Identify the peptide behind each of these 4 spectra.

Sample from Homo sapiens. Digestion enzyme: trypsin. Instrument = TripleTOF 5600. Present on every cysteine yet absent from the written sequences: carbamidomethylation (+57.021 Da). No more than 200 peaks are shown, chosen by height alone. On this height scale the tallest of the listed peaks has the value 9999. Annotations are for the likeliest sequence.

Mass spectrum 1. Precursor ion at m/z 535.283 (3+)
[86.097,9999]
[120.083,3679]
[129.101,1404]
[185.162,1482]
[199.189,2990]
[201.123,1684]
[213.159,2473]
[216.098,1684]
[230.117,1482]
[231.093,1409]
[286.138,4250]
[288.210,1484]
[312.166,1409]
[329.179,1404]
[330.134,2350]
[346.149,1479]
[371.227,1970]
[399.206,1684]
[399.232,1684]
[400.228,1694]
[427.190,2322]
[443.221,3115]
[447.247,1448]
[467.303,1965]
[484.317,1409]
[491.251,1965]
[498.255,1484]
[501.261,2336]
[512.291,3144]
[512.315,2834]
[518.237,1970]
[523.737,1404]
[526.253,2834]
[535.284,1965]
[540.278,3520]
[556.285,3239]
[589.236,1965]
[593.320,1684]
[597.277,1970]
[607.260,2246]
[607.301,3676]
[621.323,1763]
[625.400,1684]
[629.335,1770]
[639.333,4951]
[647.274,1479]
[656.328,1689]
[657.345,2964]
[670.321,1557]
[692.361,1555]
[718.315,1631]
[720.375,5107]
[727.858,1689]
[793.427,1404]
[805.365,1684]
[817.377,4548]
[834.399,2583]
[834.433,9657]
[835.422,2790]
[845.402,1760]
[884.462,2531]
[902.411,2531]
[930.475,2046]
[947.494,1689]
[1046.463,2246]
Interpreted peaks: 86.097 [immonium L/I]; 129.101 [y1-H2O]; 185.162 [a2]; 213.159 [b2]; 329.179 [internal TIN]; 443.221 [b4]; 447.247 [y4]; 535.284 [precursor 3+]; 556.285 [b5]; 639.333 [b6-H2O]; 657.345 [b6]; 720.375 [y6]; 817.377 [y7-NH3]; 834.399 [y7]; 884.462 [b8]; 930.475 [y8-NH3]; 947.494 [y8]
Assignment: IVDDLTINLCNSVK, probability 90%
Taxon: Homo sapiens

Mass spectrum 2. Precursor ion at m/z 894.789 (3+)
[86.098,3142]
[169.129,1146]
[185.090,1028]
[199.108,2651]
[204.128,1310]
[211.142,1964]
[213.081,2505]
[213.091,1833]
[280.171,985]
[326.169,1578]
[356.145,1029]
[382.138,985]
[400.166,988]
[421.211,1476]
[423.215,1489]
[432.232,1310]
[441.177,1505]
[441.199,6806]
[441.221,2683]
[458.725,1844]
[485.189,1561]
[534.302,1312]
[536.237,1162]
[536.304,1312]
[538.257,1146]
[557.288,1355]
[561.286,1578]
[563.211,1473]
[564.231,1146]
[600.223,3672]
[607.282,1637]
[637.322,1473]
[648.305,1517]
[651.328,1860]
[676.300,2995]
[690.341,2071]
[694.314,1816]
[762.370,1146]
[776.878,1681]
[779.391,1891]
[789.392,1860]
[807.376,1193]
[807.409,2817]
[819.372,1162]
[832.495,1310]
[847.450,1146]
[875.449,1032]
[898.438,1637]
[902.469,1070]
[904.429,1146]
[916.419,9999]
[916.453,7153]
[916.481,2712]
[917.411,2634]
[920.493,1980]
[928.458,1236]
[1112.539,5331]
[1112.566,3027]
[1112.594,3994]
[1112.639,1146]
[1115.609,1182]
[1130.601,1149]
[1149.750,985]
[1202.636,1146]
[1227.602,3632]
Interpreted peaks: 86.098 [immonium L/I]; 326.169 [internal LPD]; 356.145 [internal PEE]; 441.199 [internal PDID]; 458.725 [y8 2+]; 485.189 [internal PEEE]; 536.304 [internal PLPDI]; 561.286 [y5]; 637.322 [internal PDIDPV]; 651.328 [internal PLPDID]; 676.300 [b7-H2O]; 690.341 [y6]; 694.314 [b7]; 776.878 [y14 2+]; 779.391 [a8]; 789.392 [b8-H2O]; 807.376 [b8]; 819.372 [y7]; 902.469 [b9-H2O]; 916.419 [y8]; 1112.539 [y10]; 1112.594 [b11-H2O]; 1130.601 [b11]
Assignment: LSADSGYIIPLPDIDPVPEEEDLGK, probability 90%
Taxon: Homo sapiens

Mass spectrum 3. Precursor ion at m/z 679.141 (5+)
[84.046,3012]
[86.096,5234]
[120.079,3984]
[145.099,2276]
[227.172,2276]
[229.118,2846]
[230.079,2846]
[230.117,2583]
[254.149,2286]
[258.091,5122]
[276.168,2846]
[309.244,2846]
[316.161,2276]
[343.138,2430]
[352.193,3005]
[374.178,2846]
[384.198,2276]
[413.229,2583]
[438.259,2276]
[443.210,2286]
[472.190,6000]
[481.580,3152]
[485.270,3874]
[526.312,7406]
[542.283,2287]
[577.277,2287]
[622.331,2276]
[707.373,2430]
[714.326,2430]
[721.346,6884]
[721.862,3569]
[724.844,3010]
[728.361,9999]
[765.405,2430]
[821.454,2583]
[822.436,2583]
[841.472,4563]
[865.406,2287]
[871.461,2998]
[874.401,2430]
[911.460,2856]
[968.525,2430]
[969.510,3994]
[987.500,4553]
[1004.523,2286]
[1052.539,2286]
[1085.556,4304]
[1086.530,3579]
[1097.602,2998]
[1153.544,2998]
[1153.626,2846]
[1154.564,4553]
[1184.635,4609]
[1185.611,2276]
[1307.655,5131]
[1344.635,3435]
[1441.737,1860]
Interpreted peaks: 84.046 [immonium E-H2O]; 86.096 [immonium L/I]; 120.079 [immonium F]; 254.149 [internal PGV]; 276.168 [y2]; 374.178 [internal MLE]; 413.229 [y3]; 472.190 [internal PCVD]; 526.312 [y4]; 577.277 [b10 2+]; 721.346 [y12 2+]; 728.361 [y6]; 841.472 [y7]; 1153.544 [b10]; 1307.655 [b12]; 1344.635 [y11]
Assignment: TGMLEELHLEPGVVQGLFPCVDELSDIHTR, probability 90%
Taxon: Homo sapiens

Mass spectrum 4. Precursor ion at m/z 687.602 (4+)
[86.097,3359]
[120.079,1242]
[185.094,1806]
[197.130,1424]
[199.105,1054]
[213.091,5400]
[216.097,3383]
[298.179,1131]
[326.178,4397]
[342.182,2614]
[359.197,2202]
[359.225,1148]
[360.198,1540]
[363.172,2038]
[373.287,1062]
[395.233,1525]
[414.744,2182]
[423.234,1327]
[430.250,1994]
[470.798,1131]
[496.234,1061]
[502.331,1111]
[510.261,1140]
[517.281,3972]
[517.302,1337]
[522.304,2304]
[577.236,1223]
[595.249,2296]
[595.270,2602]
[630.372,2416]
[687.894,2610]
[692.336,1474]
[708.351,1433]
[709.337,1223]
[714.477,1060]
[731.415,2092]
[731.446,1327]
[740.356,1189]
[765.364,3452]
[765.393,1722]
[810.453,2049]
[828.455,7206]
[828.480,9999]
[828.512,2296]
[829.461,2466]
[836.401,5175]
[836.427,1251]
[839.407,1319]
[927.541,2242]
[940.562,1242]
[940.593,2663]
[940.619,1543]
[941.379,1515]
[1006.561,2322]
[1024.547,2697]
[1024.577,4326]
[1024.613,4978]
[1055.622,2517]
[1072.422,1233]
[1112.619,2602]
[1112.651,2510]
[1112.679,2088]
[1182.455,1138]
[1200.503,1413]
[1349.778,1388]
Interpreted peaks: 86.097 [immonium L/I]; 120.079 [immonium F]; 216.097 [b2]; 298.179 [internal VPT]; 326.178 [internal PDL]; 342.182 [y3-NH3]; 363.172 [b3]; 395.233 [internal PVPT]; 414.744 [y8 2+]; 430.250 [y4]; 517.281 [y5]; 630.372 [y6]; 731.415 [y7]; 810.453 [y8-H2O]; 828.455 [y8]; 829.461 [y8 isotope]; 927.541 [y9]; 1006.561 [y10-H2O]; 1024.577 [y10]; 1182.455 [b11-H2O]; 1200.503 [b11]; 1349.778 [y13]
Assignment: SQFFEQGSSDSVVPDLPVPTISAPSR, probability 90%
Taxon: Homo sapiens